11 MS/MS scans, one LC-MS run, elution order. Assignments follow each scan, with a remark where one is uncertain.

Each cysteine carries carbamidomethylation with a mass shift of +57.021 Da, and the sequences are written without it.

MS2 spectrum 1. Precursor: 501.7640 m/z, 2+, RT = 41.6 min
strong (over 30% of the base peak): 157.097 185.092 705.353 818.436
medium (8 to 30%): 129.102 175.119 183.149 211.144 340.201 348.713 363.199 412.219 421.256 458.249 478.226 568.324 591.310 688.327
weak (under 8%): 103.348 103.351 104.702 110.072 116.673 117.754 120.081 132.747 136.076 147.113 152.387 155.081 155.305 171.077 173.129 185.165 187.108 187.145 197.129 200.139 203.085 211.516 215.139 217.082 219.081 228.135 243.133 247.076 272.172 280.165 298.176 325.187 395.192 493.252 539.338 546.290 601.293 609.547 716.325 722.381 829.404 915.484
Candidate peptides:
1) SPINIDTSR, very high
Mods: none
Calculated monoisotopic mass: 1001.5142 Da
Explained intensity: 67%
Cleavages seen: 7 of 8
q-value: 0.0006
Peptide ends: one end was not made by the enzyme
Labelled peaks:
705.353: y6+
818.436: y7+
157.097: a2+
185.092: b2+
478.226: y4+
183.149: PI-CO internal
591.310: y5+
175.119: y1+
458.249: y8++
363.199: y3+
688.327: y6-NH3+
412.219: b4+
211.144: PI internal
298.176: b3+
228.135: IN internal
280.165: b3-H2O+
493.252: parent-NH3++
217.082: DT internal
200.139: IN-CO internal
395.192: b4-NH3+
325.187: PIN internal
915.484: y8+

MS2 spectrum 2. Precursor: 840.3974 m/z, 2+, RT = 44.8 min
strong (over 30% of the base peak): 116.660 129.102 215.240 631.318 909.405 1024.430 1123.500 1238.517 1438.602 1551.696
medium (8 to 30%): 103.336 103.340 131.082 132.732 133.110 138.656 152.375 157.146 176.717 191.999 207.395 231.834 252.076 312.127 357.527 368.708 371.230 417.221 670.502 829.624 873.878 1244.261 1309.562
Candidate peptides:
1) KIEADVDYN[+0.9840]VDNQR, very high
Mods: deamidation on N9
Calculated monoisotopic mass: 1678.7798 Da
Explained intensity: 40%
Cleavages seen: 9 of 13
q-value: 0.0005
Labelled peaks:
1438.602: y12+
1123.500: y9+
1024.430: y8+
631.318: y5+
1238.517: y10+
909.405: y7+
1551.696: y13+
417.221: y3+
1309.562: y11+
371.230: b3+

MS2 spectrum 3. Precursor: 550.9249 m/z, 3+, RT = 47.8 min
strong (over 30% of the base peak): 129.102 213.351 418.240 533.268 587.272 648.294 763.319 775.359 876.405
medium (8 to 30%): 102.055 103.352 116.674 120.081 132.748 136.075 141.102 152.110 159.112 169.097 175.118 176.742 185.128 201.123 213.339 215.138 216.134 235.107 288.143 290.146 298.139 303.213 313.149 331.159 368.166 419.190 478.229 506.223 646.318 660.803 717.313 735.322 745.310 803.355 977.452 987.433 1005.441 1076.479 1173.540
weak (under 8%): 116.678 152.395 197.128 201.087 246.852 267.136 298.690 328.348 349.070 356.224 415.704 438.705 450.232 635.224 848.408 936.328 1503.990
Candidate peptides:
1) SKDFPAEIS[+27.9949]DDDRK, high
Mods: formylation on S9
Calculated monoisotopic mass: 1649.7533 Da
Explained intensity: 64%
Cleavages seen: 11 of 13
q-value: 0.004
Labelled peaks:
129.102: y1-H2O+
763.319: y6+
775.359: b7+
533.268: y4+
418.240: y3+
648.294: y5+
587.272: y10++
876.405: y7+
298.139: PAE internal
303.213: y2+
478.229: b4+
745.310: y6-H2O+
1005.441: y8+
169.097: PA internal
120.081: immonium F
288.143: b5++
331.159: b3+
102.055: immonium E
216.134: b2+
1076.479: y9+
646.318: b6+
152.110: y2++
313.149: b3-H2O+
1173.540: y10+
660.803: y11++
141.102: PA-CO internal
987.433: y8-H2O+
438.705: y7++
267.136: y4++
201.087: AE internal
450.232: a4+

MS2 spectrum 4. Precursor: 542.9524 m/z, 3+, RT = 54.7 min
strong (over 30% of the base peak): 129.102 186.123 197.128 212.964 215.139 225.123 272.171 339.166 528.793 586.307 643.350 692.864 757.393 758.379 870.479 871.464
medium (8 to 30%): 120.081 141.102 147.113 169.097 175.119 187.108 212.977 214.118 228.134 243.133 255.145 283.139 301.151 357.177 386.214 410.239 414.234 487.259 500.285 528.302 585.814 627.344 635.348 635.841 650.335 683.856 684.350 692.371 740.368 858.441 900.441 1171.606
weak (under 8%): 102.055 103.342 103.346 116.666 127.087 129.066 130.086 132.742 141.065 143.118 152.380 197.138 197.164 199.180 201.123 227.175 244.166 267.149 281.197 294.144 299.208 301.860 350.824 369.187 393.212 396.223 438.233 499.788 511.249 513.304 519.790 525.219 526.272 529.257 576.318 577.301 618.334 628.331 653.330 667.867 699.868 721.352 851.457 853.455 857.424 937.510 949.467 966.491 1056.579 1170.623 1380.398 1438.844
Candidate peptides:
1) ELNVGDKLN[+0.9840]VGTNPR, high
Mods: deamidation on N9
Calculated monoisotopic mass: 1625.8373 Da
Explained intensity: 56%
Cleavages seen: 11 of 14
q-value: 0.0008
Labelled peaks:
215.139: a2+
339.166: b3-H2O+
272.171: y2+
586.307: y11++
186.123: NV-CO internal
758.379: y7+
871.464: y8+
643.350: y6+
225.123: b2-H2O+
692.864: y13++
301.151: GDK internal
1171.606: y11+
414.234: GDKL internal
243.133: b2+
487.259: y4+
357.177: b3+
635.841: y12++
255.145: y2-NH3+
228.134: LN internal
684.350: y13-NH3++
386.214: y3+
500.285: y9++
175.119: y1+
683.856: y13-H2O++
214.118: NV internal
740.368: y7-H2O+
966.491: b9-H2O+
526.272: y5-H2O+
577.301: y11-H2O++
438.233: b4-H2O+
853.455: y8-H2O+
369.187: y3-NH3+
102.055: a1+
851.457: b8-H2O+

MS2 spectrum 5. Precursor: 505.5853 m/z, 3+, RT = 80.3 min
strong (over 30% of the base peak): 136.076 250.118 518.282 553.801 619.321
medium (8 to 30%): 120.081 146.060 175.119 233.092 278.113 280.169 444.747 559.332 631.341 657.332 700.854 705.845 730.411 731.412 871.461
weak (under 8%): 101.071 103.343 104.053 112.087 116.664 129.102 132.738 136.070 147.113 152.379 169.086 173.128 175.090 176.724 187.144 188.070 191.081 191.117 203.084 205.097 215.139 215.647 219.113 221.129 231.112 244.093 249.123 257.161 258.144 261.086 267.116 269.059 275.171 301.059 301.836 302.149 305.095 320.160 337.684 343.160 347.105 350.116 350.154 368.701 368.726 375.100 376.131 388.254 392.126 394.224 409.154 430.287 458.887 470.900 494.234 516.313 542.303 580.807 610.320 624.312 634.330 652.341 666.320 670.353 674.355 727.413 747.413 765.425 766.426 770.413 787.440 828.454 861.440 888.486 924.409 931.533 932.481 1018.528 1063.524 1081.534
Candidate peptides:
1) NYMAFTLDEVRR, very high
Mods: none
Calculated monoisotopic mass: 1513.7347 Da
Explained intensity: 69%
Cleavages seen: 10 of 11
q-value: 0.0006
Peptide ends: one end was not made by the enzyme
Labelled peaks:
619.321: y10++
553.801: y9++
250.118: a2+
518.282: y8++
136.076: immonium Y
280.169: y4++
175.119: y1+
444.747: y7++
120.081: immonium F
700.854: y11++
278.113: b2+
657.332: y5-NH3+
871.461: y7-NH3+
559.332: y4+
219.113: AF internal
203.084: MA internal
409.154: b3+
175.090: MA-CO internal
104.053: immonium M
787.440: y6+
394.224: y6++
542.303: y4-NH3+
261.086: b2-NH3+
191.117: AF-CO internal
674.355: y5+
610.320: y10-H2O++
888.486: y7+
215.647: y3++
770.413: y6-NH3+
112.087: immonium R-NH3
249.123: FT internal
392.126: b3-NH3+
430.287: y3+
187.144: TL-CO internal
231.112: FT-H2O internal
320.160: AFT internal
215.139: TL internal
1018.528: y8-NH3+
350.154: MAF internal
302.149: AFT-H2O internal
221.129: FT-CO internal
337.684: y5++

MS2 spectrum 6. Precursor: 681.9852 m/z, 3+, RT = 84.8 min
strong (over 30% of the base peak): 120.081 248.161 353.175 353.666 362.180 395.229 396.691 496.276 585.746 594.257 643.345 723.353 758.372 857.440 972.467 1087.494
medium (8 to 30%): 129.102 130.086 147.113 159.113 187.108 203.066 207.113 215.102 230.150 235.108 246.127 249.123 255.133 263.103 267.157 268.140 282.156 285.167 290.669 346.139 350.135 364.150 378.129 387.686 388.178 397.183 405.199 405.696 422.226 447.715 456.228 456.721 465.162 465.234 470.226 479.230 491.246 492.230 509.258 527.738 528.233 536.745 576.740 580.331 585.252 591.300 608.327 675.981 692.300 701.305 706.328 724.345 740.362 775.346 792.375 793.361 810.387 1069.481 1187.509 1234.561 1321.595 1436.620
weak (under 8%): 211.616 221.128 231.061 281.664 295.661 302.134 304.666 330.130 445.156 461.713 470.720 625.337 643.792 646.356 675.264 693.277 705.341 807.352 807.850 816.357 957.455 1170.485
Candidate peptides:
1) QRHSVDSFDDVDFTFTK, very high
Mods: none
Calculated monoisotopic mass: 2042.9334 Da
Explained intensity: 89%
Cleavages seen: 15 of 16
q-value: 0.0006
Peptide ends: one end was not made by the enzyme
Labelled peaks:
758.372: y6+
1087.494: y9+
120.081: immonium F
972.467: y8+
643.345: y5+
248.161: y2+
362.180: b6++
857.440: y7+
353.666: b6-NH3++
585.746: b10-NH3++
496.276: y4+
395.229: y3+
353.175: b6-H2O++
396.691: b7-H2O++
594.257: b10++
723.353: b6+
585.252: b10-H2O++
792.375: b7-H2O+
285.167: b2+
528.233: b9-NH3++
405.696: b7++
397.183: b7-NH3++
608.327: b5+
509.258: b4+
147.113: y1+
422.226: b3+
1321.595: y11+
527.738: b9-H2O++
207.113: SF-CO internal
1234.561: y10+
255.133: b4++
706.328: b6-NH3+
129.102: y1-H2O+
701.305: b12++
268.140: b2-NH3+
692.300: b12-H2O++
536.745: b9++
793.361: b7-NH3+
235.108: SF internal
810.387: b7+
187.108: SV internal
1436.620: y12+
591.300: b5-NH3+
263.103: FD internal
130.086: y1-NH3+
479.230: b8++
470.226: b8-H2O++
246.127: b4-H2O++
249.123: FT internal
465.162: DSFD internal
364.150: DFT internal
378.129: FDD internal
405.199: b3-NH3+
1187.509: b10+
346.139: DFT-H2O internal
675.981: parent-H2O+++
350.135: DSF internal
230.150: y2-H2O+
159.113: SV-CO internal
203.066: DS internal
1069.481: y9-H2O+
740.362: y6-H2O+
580.331: a5+
267.157: b2-H2O+
492.230: b4-NH3+
491.246: b4-H2O+
215.102: VD internal
295.661: b5-H2O++
470.720: b8-NH3++
304.666: b5++
302.134: SVD internal
1170.485: b10-NH3+
330.130: DDV internal
221.128: FT-CO internal
816.357: b14-H2O++
957.455: b8+
231.061: DD internal
445.156: DDVD internal
705.341: b6-H2O+
643.792: b11++
625.337: y5-H2O+
211.616: b3++

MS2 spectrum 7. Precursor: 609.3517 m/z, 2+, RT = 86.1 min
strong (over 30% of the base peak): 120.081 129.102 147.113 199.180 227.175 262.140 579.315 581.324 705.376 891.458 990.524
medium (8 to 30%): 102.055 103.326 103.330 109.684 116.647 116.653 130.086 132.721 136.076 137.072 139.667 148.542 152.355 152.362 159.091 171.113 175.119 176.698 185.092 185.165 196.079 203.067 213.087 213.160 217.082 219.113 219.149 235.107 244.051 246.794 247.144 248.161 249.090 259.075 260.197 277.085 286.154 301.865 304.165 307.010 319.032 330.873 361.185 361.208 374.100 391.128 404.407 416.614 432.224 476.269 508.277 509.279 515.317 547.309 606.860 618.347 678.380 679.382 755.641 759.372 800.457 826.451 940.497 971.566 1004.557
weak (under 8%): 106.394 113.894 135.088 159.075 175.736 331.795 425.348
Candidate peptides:
1) LLVWSAASEIK selected as M+1, very high
Mods: none
Calculated monoisotopic mass: 1215.6863 Da
Explained intensity: 31%
Cleavages seen: 8 of 10
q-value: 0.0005
Labelled peaks:
227.175: b2+
199.180: a2+
129.102: y1-H2O+
147.113: y1+
705.376: y7+
990.524: y9+
891.458: y8+
130.086: y1-NH3+
547.309: y5+
260.197: y2+
159.091: immonium W
476.269: y4+
618.347: y6+
102.055: immonium E

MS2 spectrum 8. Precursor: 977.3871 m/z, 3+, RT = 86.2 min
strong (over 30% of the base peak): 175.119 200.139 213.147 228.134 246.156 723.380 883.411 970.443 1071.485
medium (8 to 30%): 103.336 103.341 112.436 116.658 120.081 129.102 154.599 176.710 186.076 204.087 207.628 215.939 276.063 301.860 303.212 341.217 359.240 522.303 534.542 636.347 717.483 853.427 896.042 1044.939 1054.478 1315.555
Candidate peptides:
1) NLLCDFSDDCGDNSDETSCSDYLAR selected as M+1, high
Mods: only the fixed ones
Calculated monoisotopic mass: 2928.1120 Da
Explained intensity: 31%
Cleavages seen: 6 of 24
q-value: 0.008
Labelled peaks:
228.134: b2+
200.139: a2+
175.119: y1+
246.156: y2+
120.081: immonium F
359.240: y3+
341.217: b3+
522.303: y4+

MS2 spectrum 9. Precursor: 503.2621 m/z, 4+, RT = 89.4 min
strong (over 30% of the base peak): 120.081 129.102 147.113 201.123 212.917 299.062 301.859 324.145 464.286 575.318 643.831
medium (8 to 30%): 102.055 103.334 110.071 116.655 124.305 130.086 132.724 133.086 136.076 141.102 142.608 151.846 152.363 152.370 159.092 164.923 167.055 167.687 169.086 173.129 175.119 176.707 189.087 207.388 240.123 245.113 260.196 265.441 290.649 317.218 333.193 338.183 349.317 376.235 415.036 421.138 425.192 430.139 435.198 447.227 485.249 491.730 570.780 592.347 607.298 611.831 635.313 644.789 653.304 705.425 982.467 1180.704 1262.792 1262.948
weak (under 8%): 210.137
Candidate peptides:
1) WHTVTVYRN[+0.9840]M[+15.9949]LQFGLK, high
Mods: deamidation on N9 and oxidation on M10
Calculated monoisotopic mass: 2009.0193 Da
Explained intensity: 53%
Cleavages seen: 9 of 15
Labelled peaks:
324.145: b2+
464.286: y4+
120.081: immonium F
201.123: TV internal
129.102: y1-H2O+
643.831: y10++
575.318: y5-NH3+
147.113: y1+
317.218: y3+
607.298: b5-H2O+
653.304: b10++
130.086: y1-NH3+
592.347: y5+
159.092: immonium W
136.076: immonium Y
173.129: TV-CO internal
425.192: b3+
635.313: y10-NH3++
611.831: y10-CH4SO++
338.183: HTV internal
260.196: y2+
644.789: b10-NH3++
435.198: YRN[+0.9840] internal
705.425: y6+
110.071: immonium H
570.780: b9-H2O++

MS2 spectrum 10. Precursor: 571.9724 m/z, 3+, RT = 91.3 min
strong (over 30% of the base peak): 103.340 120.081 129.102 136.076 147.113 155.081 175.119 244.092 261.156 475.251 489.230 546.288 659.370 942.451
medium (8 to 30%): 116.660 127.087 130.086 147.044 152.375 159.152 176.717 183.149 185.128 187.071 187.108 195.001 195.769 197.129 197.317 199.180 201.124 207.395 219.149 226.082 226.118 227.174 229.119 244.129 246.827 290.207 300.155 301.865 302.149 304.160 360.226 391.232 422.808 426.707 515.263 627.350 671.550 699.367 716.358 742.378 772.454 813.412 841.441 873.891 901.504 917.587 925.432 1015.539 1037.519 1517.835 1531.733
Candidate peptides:
1) SKSD[+14.0157]GPINELLADVNK, moderate
2) SK[+14.0157]SDGPINELLADVNK, very low
Labelled peaks for the first candidate:
659.370: y6+
546.288: y5+
129.102: y1-H2O+
942.451: b9+
261.156: y2+
475.251: y4+
489.230: b5+
147.113: y1+
699.367: b7+
1015.539: y9+
772.454: y7+
925.432: b9-NH3+
813.412: b8+
300.155: LAD internal
130.086: y1-NH3+
901.504: y8+
360.226: y3+
1037.519: b10-H2O+
244.129: y2-NH3+

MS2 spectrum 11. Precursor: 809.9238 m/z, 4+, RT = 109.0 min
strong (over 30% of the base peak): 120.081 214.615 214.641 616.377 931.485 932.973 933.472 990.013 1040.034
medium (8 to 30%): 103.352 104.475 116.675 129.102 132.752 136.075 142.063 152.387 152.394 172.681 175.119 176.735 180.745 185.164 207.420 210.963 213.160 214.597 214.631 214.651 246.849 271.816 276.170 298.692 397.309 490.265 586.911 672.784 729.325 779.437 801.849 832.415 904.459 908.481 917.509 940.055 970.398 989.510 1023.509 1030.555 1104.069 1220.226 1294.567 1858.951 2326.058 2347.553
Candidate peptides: not identified

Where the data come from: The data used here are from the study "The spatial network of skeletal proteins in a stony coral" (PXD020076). The sample comes from Stylophora pistillata. Experimental condition: material: skeleton (cleaned skeletal powder); treatment: BS3 cross-linking; extract: EDTA-soluble skeletal organic matrix. The digesting enzyme was trypsin. The mass spectrometer used for acquisition was Q Exactive HF.